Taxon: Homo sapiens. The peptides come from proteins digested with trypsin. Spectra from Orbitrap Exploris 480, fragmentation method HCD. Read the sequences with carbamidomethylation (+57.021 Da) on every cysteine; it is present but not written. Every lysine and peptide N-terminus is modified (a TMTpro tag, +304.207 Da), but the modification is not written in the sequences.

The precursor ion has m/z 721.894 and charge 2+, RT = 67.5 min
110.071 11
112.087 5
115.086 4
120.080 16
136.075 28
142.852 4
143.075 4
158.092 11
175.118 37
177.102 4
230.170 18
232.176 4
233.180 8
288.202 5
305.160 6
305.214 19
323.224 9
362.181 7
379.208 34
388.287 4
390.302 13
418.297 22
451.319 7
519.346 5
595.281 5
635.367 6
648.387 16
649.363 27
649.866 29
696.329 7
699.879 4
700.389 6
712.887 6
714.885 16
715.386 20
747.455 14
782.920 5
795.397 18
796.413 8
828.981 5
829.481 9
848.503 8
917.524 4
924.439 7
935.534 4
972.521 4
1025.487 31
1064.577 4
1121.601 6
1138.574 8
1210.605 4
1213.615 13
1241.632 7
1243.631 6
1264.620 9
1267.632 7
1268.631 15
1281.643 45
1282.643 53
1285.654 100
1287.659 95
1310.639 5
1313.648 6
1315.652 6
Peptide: ITEVTSEGFR
Probability correct: 0.99
Close rivals: nothing close
Modified residues: only the fixed ones; Calculated monoisotopic mass: 1441.7737 Da; Intensity explained: 33%; Residues the ladder does not order: none
Peak annotations: 112.087 Imm-R-NH3; 120.080 Imm-F; 158.092 y1-NH3+; 175.118 y1+; 305.160 y2-NH3+; 305.214 intact tag; 362.181 y3-NH3+; 379.208 y3+; 390.302 a1+; 418.297 b1+; 519.346 b2+; 595.281 y5+; 648.387 b3+; 696.329 y6+; 712.887 p-H2O++; 747.455 b4+; 795.397 y7+; 848.503 b5+; 917.524 b6-H2O+; 924.439 y8+; 935.534 b6+; 1025.487 y9+; 1064.577 b7+; 1121.601 b8+